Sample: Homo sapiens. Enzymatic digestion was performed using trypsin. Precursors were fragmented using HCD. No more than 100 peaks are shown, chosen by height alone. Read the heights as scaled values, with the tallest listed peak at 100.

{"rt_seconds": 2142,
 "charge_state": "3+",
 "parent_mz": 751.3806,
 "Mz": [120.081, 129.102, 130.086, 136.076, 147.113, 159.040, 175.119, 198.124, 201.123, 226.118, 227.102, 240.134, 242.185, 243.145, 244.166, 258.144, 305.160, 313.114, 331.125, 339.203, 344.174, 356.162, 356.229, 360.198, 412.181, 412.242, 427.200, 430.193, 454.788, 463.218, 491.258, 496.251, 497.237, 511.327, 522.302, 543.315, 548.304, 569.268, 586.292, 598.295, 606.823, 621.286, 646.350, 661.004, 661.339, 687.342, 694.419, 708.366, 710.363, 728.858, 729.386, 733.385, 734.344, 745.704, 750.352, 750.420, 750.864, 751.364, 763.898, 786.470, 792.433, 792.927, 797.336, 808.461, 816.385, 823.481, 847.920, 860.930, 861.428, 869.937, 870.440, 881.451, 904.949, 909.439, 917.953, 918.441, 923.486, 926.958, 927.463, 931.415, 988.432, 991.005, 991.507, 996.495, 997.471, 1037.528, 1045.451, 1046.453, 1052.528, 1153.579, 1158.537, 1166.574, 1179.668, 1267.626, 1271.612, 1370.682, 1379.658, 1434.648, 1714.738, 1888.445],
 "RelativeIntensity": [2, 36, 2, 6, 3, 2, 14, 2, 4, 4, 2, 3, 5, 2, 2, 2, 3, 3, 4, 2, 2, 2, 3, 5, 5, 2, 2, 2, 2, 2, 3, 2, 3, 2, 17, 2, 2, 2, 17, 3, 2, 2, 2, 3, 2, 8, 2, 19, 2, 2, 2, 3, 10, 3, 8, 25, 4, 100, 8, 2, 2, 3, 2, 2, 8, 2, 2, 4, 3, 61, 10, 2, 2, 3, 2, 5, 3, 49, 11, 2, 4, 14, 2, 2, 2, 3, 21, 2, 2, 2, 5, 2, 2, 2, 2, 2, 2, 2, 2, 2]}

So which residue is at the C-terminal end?
Arginine (R)

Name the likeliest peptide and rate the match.
[Carbamyl]-DLKNPDRVLIGGDETPEGQR, 0.99

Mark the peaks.
175.119 y1, 360.198 y3, 586.292 y5, 687.342 y6, 344.174 y6^2, 816.385 y7, 931.415 y8, 988.432 y9, 1045.451 y10, 1158.537 y11, 1271.612 y12, 1370.682 y13, 763.898 y14^2, 869.937 y16^2, 926.958 y17^2, 991.005 y18^2, 661.004 y18^3, 159.040 b1, 491.258 b8^2, 569.268 y5-17, 860.930 y16-18^2, 917.953 y17-18^2, 918.441 y17-17^2, 496.251 b4-18, 497.237 b4-17, 710.363 b13-17^2, 745.704 precursor-17^3, 227.102 internal PE, 242.185 internal LK, 243.145 internal KN, 356.229 internal LKN, 412.181 internal PEGQ, 694.419 internal PDRVLI, 661.339 y18^3 iso1, 861.428 y16-18^2 iso1, 870.440 y16^2 iso1, 927.463 y17^2 iso1, 991.507 y18^2 iso1, 1046.453 y10 iso1